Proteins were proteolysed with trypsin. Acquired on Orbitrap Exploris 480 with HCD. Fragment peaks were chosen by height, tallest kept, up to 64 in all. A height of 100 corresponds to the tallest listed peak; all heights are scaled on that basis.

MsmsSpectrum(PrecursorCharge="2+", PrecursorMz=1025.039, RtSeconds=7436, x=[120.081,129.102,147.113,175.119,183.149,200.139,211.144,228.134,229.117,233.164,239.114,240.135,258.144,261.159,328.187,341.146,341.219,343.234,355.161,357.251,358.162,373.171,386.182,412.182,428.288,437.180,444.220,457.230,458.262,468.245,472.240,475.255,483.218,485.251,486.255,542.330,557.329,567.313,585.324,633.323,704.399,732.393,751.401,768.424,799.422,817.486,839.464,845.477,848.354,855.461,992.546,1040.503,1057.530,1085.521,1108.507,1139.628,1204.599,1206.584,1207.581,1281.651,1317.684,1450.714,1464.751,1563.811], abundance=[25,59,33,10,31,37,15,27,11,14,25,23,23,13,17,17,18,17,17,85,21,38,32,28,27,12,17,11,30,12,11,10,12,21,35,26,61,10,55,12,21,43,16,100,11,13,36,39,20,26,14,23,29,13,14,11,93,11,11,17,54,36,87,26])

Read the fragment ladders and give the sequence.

Precursor neutral mass is 2048.063 Da (m/z 1025.039, charge state 2+).

Reading from the C-terminal end, the y series starts at water plus a proton (19.018):
y1 147.113: +128.095 = K
y3 357.251: +210.138 = perhaps L/I + P (order unknown)
y4 428.288: +71.037 = A
y5 542.330: +114.042 = N
y7 768.424: +226.094 = perhaps E + P (order unknown)
y8 839.464: +71.040 = A
y(n) 1057.530: +218.066 = perhaps A + M(+15.99), or M + S (order unknown)
y(n) 1204.599: +147.069 = F
y(n) 1317.684: +113.085 = L/I
y(n) 1464.751: +147.067 = F
y(n) 1563.811: +99.060 = V
Delta (MH+ - last y): 485.26 = an unresolved gap

Reading the b ions from the N-terminus, with a proton (1.007) as the start:
b2 258.144: +257.137 = perhaps E + K, or R + T (order unknown)
b3 373.171: +115.027 = D
b4 486.255: +113.084 = L/I
b5 585.324: +99.069 = V
b6 732.393: +147.069 = F
b7 845.477: +113.084 = L/I
b8 992.546: +147.069 = F
b(n) 1281.651: +289.105 = an unresolved gap

Partial sequence: {257.137}DLVFLF{218.066}A{226.094}NA{210.138}K. L = Leu or Ile.

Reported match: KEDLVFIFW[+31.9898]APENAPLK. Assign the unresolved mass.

257.137 = KE (calculated 257.138)
218.066 = W[+31.9898] (calculated 218.069)
226.094 = PE (calculated 226.095)
210.138 = PL (calculated 210.137)
The whole peptide comes to 2048.062 Da, against 2048.063 measured.

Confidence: highly likely, 90%
Peak labels:
m/z 120.081: imm. F
m/z 129.102: y1-H2O+
m/z 147.113: y1+
m/z 183.149: internal-PL-CO
m/z 211.144: internal-PL
m/z 229.117: internal-DL
m/z 233.164: internal-FI-CO
m/z 240.135: b2-H2O+
m/z 258.144: b2+
m/z 261.159: internal-FI
m/z 328.187: internal-DLV
m/z 341.146: internal-PEN
m/z 355.161: b3-H2O+
m/z 357.251: y3+
m/z 358.162: internal-EDL
m/z 373.171: b3+
m/z 412.182: internal-APEN
m/z 428.288: y4+
m/z 437.180: internal-FW[+31.9898]A
m/z 457.230: internal-EDLV
m/z 458.262: a4+
m/z 468.245: b4-H2O+
m/z 475.255: internal-DLVF
m/z 486.255: b4+
m/z 542.330: y5+
m/z 557.329: a5+
m/z 567.313: b5-H2O+
m/z 585.324: b5+
m/z 704.399: a6+
m/z 732.393: b6+
m/z 751.401: y7-NH3+
m/z 768.424: y7+
m/z 817.486: a7+
m/z 839.464: y8+
m/z 845.477: b7+
m/z 992.546: b8+
m/z 1040.503: y9-NH3+
m/z 1057.530: y9+
m/z 1204.599: y10+
m/z 1281.651: b10+
m/z 1317.684: y11+
m/z 1464.751: y12+
m/z 1563.811: y13+